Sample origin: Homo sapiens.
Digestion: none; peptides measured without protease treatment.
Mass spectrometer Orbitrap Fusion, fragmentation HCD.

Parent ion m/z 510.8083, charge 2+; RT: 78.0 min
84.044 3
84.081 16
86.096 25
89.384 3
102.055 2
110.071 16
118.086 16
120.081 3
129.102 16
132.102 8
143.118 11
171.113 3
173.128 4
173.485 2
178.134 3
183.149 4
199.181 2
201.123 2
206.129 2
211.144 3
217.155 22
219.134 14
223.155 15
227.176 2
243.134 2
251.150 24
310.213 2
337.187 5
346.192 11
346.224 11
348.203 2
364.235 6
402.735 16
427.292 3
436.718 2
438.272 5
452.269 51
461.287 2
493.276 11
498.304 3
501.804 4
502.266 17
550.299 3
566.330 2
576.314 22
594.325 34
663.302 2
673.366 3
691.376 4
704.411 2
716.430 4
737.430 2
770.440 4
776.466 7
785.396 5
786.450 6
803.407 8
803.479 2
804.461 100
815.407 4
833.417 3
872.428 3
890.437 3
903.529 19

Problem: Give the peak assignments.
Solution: 118.086 y1 +V | 217.155 y2 +V | 427.292 y4 +PL | 251.150 b2 +HL | 364.235 b3 +L | 493.276 b4 +E | 594.325 b5 +T | 691.376 b6 +P | 346.192 b6^2 | 804.461 b7 +L | 402.735 b7^2 | 903.529 b8 +V | 452.269 b8^2 | 346.224 b3-H2O | 576.314 b5-H2O | 673.366 b6-H2O | 337.187 b6-H2O^2 | 786.450 b7-H2O | 223.155 a2 | 566.330 a5 | 776.466 a7 | 501.804 parent-H2O^2 | 183.149 internal-PL-CO | 199.181 internal-LL-CO | 211.144 internal-PL | 227.176 internal-LL | 243.134 internal-LE | 310.213 internal-PLV | 84.044 imm E-H2O | 86.096 imm L/I | 102.055 imm E | 110.071 imm H

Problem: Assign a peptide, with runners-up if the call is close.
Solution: {"HLLETPLVV": "high"}

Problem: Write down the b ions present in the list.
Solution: b2, b3, b4, b5, b6, b7 and b8.

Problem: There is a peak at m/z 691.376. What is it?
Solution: What appears at m/z 691.376 is b6, namely the first 6 residues (HLLETP), charge 1+.

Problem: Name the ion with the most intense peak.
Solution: m/z 804.461 is labelled b7, which refers to the first 7 residues (HLLETPL), charge 1+.

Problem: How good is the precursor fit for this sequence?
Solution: The calculated m/z equals 510.8080; accordingly, the error equals +0.5 ppm.